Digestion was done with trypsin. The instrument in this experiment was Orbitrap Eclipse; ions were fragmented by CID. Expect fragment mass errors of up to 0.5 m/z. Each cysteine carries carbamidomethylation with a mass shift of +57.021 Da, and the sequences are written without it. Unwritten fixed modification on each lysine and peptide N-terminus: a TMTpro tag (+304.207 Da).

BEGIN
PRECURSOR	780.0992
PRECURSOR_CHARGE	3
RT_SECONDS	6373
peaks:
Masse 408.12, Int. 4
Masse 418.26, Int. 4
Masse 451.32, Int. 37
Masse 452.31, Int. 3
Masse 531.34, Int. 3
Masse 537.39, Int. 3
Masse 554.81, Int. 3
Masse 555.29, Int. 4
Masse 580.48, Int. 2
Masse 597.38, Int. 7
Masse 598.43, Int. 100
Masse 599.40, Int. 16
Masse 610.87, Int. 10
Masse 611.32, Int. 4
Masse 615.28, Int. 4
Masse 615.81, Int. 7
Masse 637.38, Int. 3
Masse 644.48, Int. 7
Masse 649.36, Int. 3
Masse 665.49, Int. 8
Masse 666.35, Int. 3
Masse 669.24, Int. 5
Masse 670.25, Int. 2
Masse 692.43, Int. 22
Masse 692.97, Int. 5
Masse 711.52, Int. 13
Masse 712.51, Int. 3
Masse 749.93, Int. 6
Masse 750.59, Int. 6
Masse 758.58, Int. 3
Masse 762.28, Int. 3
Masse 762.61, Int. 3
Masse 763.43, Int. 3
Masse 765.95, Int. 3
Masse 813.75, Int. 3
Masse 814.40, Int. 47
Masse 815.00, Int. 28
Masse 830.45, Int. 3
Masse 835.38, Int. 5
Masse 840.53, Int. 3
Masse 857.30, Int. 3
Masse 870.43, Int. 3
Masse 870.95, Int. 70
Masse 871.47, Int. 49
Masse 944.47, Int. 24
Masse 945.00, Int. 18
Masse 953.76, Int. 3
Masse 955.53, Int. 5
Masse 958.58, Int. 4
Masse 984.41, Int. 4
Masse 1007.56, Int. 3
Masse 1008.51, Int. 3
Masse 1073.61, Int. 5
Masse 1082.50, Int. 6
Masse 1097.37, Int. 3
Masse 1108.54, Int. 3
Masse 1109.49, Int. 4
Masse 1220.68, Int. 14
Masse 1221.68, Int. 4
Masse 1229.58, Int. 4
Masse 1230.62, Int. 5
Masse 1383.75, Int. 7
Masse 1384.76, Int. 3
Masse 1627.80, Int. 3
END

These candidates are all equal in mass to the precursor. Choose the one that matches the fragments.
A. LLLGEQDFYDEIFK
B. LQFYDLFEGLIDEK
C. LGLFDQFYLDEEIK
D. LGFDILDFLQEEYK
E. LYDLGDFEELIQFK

Selected: A, LLLGEQDFYDEIFK. A count of matched b and y ions gives 14 for A, 5 for B, 3 for C, 2 for D and 3 for E.

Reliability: very high
Identified fragments: 598.43 y2, 870.95 b12^2, 814.40 b11^2, 451.32 y1, 944.47 b13^2, 692.43 b9^2, 599.40 y2+i, 1220.68 b8, 711.52 y3, 610.87 b8^2, 1383.75 b9, 644.48 b3, 749.93 b10^2, 1073.61 b7, 955.53 y5, 1221.68 b8+i, 418.26 b1, 958.58 b6, 452.31 y1+i, 537.39 b7^2, 830.45 b5, 712.51 y3+i, 531.34 b2, 1627.80 b11, 1384.76 b9+i, 840.53 y4, 580.48 y2-H2O